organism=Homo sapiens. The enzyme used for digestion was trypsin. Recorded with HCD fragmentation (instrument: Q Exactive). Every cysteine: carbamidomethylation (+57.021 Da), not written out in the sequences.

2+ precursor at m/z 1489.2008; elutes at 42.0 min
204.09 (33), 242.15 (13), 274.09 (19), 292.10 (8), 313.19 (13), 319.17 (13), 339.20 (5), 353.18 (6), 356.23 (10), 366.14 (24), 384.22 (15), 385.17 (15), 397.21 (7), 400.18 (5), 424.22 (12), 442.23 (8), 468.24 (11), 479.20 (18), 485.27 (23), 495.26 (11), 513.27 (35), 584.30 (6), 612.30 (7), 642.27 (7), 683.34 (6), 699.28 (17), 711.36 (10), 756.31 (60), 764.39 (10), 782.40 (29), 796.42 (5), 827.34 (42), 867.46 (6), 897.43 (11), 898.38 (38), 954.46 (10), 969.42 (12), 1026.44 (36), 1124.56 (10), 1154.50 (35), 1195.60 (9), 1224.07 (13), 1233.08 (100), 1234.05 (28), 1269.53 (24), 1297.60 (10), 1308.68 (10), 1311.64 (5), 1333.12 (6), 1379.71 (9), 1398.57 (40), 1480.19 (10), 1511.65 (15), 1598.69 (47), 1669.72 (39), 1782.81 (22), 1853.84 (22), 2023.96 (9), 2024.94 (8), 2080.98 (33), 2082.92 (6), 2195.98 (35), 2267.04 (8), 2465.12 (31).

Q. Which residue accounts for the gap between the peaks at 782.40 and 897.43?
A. A gap of 115.03 fits asparagine (N) with deamidation, residue mass 115.03.

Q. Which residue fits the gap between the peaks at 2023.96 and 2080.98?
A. The interval measures 57.02 and matches glycine (G), residue mass 57.02.

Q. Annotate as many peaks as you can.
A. 242.15 is b_3, 313.19 is b_4, 319.17 is y_3, 356.23 is a_5, 384.22 is b_5, 385.17 is internal PTAN[Deamidated], 479.20 is y_4, 485.27 is a_6, 495.26 is b_6-H2O, 513.27 is b_6, 642.27 is y_5, 699.28 is y_6, 711.36 is b_8, 756.31 is y_7, 764.39 is b_9-H2O, 782.40 is b_9, 827.34 is y_8, 897.43 is b_10, 898.38 is y_9, 954.46 is b_11, 969.42 is y_10, 1026.44 is y_11, 1124.56 is b_13, 1154.50 is y_12, 1195.60 is b_14, 1224.07 is y_26-H2O++, 1233.08 is y_26++, 1269.53 is y_13, 1297.60 is y_27++, 1308.68 is b_15, 1379.71 is b_16, 1398.57 is y_14, 1480.19 is precursor-H2O++, 1511.65 is y_15, 1598.69 is y_16, 1669.72 is y_17, 1782.81 is y_18, 1853.84 is y_19, 2023.96 is y_21, 2080.98 is y_22, 2195.98 is y_23, 2267.04 is y_24, 2465.12 is y_26

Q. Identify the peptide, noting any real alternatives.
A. GLAAAEPTAN[Deamidated]GGLALASIEDQGAAAGGYCGSR, probability 99%

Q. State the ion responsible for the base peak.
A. m/z 1233.08 is labelled y_26++, which refers to the last 26 residues (PTANGGLALASIEDQGAAAGGYCGSR), charge 2+.